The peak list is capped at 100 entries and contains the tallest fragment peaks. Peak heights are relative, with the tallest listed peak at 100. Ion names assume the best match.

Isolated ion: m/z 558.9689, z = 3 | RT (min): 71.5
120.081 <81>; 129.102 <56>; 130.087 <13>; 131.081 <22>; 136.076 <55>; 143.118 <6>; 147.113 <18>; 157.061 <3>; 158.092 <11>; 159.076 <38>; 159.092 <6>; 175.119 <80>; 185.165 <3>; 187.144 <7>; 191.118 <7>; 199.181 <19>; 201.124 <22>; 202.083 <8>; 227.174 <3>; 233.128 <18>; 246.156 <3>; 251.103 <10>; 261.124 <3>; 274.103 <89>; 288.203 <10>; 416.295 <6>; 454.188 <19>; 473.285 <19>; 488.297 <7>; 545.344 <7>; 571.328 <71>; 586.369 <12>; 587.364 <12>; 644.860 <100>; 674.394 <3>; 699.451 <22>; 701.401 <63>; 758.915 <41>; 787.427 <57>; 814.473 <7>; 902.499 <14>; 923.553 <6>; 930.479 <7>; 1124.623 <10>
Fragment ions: y1 (175.119) | y2 (246.156) | y4 (473.285) | y5 (586.369) | y6 (699.451) | y7 (814.473) | y10 2+ (571.328) | y11 2+ (644.860) | y12 2+ (701.401) | y13 2+ (758.915) | y14 2+ (787.427) | b2 (159.076) | b3 (274.103) | y1-NH3 (158.092) | y10-NH3 (1124.623) | a2 (131.081) | internal LL-CO (199.181) | internal LL (227.174) | Imm-F (120.081)
Best candidate: TGDLFGNRDLLNIAR, very high, 99%
Modifications: none; Theoretical neutral mass: 1673.8849 Da; Precursor error: -0.0 ppm; Intensity explained: 70%; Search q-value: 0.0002; From protein: Vacuolar protein sorting-associated protein 45 homolog (VPS45, O49048); Residues: 444-458; Species: Arabidopsis thaliana; Residues whose order the peaks leave open: G6-R8, N12-I13

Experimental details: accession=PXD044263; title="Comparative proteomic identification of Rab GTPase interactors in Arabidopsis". The sample was obtained from Arabidopsis thaliana. Recorded for this sample: strain: Col-0; material: roots; treatment: naphthyl acetic acid; dose: 5 µM; time: 3 days after treatment (17 days growth); medium: 0.3x Murashige and Skoog, 1% sucrose, liquid; extract: anti-GFP co-immunoprecipitation of crosslinked microsomes. The proteins underwent trypsin digestion. Recorded on Q Exactive.